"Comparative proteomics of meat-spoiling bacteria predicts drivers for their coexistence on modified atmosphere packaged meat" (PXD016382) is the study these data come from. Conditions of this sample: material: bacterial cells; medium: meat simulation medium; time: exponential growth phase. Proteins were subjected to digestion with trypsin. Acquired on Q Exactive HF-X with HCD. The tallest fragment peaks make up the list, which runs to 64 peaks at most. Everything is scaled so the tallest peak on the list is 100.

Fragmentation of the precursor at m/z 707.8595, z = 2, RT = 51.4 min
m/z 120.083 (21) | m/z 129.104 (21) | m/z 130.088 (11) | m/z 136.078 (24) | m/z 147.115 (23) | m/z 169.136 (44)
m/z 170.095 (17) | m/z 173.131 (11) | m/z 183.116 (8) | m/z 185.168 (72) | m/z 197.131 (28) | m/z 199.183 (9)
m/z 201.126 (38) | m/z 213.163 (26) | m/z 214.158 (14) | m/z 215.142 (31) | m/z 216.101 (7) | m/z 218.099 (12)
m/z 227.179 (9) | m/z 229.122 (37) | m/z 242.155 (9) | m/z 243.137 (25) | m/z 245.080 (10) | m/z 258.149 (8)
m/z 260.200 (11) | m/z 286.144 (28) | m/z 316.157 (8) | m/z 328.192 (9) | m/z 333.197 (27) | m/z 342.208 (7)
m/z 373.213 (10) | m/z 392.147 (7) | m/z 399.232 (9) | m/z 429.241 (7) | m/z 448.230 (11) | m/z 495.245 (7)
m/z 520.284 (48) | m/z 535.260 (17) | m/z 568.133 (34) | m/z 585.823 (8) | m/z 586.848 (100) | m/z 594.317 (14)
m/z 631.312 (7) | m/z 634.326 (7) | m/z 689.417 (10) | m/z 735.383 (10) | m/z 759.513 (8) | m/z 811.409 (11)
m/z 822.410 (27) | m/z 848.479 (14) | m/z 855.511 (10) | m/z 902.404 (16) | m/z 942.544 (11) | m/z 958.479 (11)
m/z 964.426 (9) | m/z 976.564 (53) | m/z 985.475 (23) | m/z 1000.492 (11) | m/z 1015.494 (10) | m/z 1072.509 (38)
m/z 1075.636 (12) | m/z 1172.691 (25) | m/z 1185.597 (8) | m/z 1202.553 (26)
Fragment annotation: 120.083 [immonium F]; 129.104 [y1-H2O]; 130.088 [y1-NH3]; 136.078 [immonium Y]; 147.115 [y1]; 185.168 [a2]; 213.163 [b2]; 258.149 [y2-H2O]; 328.192 [b3]; 520.284 [y4]; 535.260 [y8-H2O++]; 631.312 [y5-NH3]; 811.409 [y6]; 958.479 [y7]; 1202.553 [y9]
Hits:
1. VIDEFYQPFEK | confident, 99%
Formula: C68H95N13O20 | Calculated mass: 1413.6816 Da | Bond coverage: 6 of 10 | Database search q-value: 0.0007 | Source protein: DNA topoisomerase 1 (topA, A0A1D2KVS2) | Species: Brochothrix thermosphacta | Neutral mass: 1413.704 Da
Likely interfering peptide: IEPVGC[Carbamidomethyl]TATIILK (2+, m/z 707.91): 243.137 [b2]; 260.200 [y2]; 759.513 [y7]; 976.564 [y9]; 1075.636 [y10]; 1172.691 [y11]